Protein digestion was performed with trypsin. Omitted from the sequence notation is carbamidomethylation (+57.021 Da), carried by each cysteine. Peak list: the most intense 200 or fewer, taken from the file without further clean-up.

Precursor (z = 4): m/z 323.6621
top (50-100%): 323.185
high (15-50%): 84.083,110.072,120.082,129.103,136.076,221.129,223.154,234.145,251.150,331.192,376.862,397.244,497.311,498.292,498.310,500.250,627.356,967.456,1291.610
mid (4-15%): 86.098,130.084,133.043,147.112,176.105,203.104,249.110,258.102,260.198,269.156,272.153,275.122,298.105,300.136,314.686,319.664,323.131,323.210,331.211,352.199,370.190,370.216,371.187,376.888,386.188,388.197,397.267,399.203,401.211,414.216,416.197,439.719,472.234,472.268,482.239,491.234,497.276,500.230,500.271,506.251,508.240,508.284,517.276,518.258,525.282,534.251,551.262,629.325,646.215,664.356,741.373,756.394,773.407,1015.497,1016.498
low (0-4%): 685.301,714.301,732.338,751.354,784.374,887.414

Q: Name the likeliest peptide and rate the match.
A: YIHHIHCPSK - confident

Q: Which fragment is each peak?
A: 136.076 -> immonium Y | 331.192 -> y3 | 110.072 -> immonium H | 376.862 -> y9(3+) | 129.103 -> y1-H2O | 234.145 -> y2 | 1015.497 -> y8 | 147.112 -> y1 | 491.234 -> y4 | 741.373 -> y6 | 130.084 -> y1-NH3 | 86.098 -> immonium L/I | 1016.498 -> y8 iso1 | 371.187 -> y6(2+) | 439.719 -> y7(2+) | 414.216 -> b3 | 401.211 -> b6(2+) | 508.240 -> y8(2+) | 133.043 -> immonium C(cam) | 664.356 -> b5 | 551.262 -> b4

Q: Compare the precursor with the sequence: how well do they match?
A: Calculated m/z: 323.6646; error: -7.6 ppm.

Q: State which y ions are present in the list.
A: y1, y2, y3, y4, y6, y7, y8 and y9.

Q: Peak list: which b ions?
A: b3, b4, b5 and b6.

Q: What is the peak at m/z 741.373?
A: m/z: 741.373 | Ion: y6 | Description: the last 6 residues (IHCPSK), charge 1+